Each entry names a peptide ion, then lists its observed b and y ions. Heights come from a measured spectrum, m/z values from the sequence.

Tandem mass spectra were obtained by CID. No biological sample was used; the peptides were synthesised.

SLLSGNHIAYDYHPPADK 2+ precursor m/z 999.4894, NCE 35
• [314.207,0.01] b(3)
• [333.177,0.01] y(3)
• [401.239,0.01] b(4)
• [430.230,0.08] y(4)
• [447.246,0.01] b(9)++
• [458.261,0.01] b(5)
• [527.282,0.77] y(5)
• [553.251,0.01] y(9)++
• [572.304,0.01] b(6)
• [588.770,0.01] y(10)++
• [645.312,0.01] y(11)++
• [664.341,0.07] y(6)
• [709.363,0.15] b(7)
• [713.841,0.02] y(12)++
• [736.352,0.01] b(13)++
• [770.863,0.03] y(13)++
• [799.373,0.05] y(14)++
• [822.447,0.31] b(8)
• [827.405,0.52] y(7)
• [868.923,0.08] b(16)++
• [893.484,0.16] b(9)
• [942.432,0.17] y(8)
• [1056.547,0.15] b(10)
• [1105.495,0.16] y(9)
• [1171.574,0.68] b(11)
• [1176.532,0.43] y(10)
• [1289.616,0.15] y(11)
• [1334.638,0.14] b(12)
• [1426.675,0.10] y(12)
• [1471.696,1.00] b(13)
• [1540.718,0.01] y(13)
• [1568.749,0.04] b(14)
• [1597.739,0.02] y(14)
• [1665.802,0.01] b(15)
• [1684.771,0.02] y(15)
• [1736.839,0.01] b(16)
• [1797.855,0.01] y(16)

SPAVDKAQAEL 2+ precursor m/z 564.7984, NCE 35
• [185.092,0.09] b(2)
• [256.129,0.24] b(3)
• [261.145,0.07] y(2)
• [332.182,0.08] y(3)
• [355.198,0.24] b(4)
• [399.211,0.06] b(8)++
• [434.730,0.08] b(9)++
• [437.237,0.01] y(8)++
• [460.240,0.08] y(4)
• [470.225,0.08] b(5)
• [472.756,0.07] y(9)++
• [499.251,1.00] b(10)++
• [521.282,0.15] y(10)++
• [531.277,0.04] y(5)
• [598.320,0.05] b(6)
• [659.372,0.08] y(6)
• [669.357,0.08] b(7)
• [774.399,0.62] y(7)
• [797.415,0.26] b(8)
• [868.452,0.33] b(9)
• [873.468,0.22] y(8)
• [944.505,0.15] y(9)
• [997.495,0.11] b(10)

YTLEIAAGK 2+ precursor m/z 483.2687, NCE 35
• [147.113,0.01] y(1)
• [173.608,0.01] y(4)++
• [204.134,0.03] y(2)
• [230.150,0.01] y(5)++
• [265.118,0.32] b(2)
• [275.171,0.05] y(3)
• [294.671,0.01] y(6)++
• [346.208,0.09] y(4)
• [351.213,0.05] y(7)++
• [378.202,0.01] b(3)
• [401.737,0.01] y(8)++
• [459.293,0.12] y(5)
• [507.245,0.05] b(4)
• [588.335,0.25] y(6)
• [620.329,0.03] b(5)
• [691.366,0.03] b(6)
• [701.419,1.00] y(7)
• [762.403,0.02] b(7)
• [802.467,0.10] y(8)
• [819.425,0.01] b(8)